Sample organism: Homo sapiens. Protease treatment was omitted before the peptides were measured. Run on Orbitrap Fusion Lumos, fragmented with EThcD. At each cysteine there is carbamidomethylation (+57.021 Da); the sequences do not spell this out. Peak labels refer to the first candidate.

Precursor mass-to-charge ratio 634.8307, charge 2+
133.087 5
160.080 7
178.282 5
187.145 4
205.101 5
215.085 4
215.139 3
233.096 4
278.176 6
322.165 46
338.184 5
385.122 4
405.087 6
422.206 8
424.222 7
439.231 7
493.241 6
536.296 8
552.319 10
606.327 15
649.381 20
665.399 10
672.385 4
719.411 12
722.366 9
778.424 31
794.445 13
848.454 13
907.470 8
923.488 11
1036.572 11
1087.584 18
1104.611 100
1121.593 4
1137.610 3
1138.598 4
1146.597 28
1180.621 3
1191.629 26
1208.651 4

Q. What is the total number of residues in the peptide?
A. 10 residues long.

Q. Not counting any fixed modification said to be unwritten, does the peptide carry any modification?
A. No, none to report.

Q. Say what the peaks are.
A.
338.184,y2 +RY
439.231,y3 +T
552.319,y4 +L
665.399,y5 +L
794.445,y6 +E
923.488,y7 +E
1036.572,y8 +I
1137.610,y9 +T
322.165,z2 +RY
536.296,z4 +LT
649.381,z5 +L
778.424,z6 +E
907.470,z7 +E
1121.593,z9 +TI
233.096,b2 +MT
1087.584,b9
1104.611,c9
422.206,y3-NH3
424.222,z3+H
215.085,b2-H2O
205.101,a2
187.145,internal TI-CO
215.139,internal TI

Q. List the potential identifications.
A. {"MTIEELLTRY": "99%"}

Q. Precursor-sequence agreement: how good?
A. Since the calculated m/z is 634.8314, the error works out to -1.1 ppm.

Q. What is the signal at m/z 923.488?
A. For m/z 923.488, the assignment is y7: the last 7 residues (EELLTRY), charge 1+.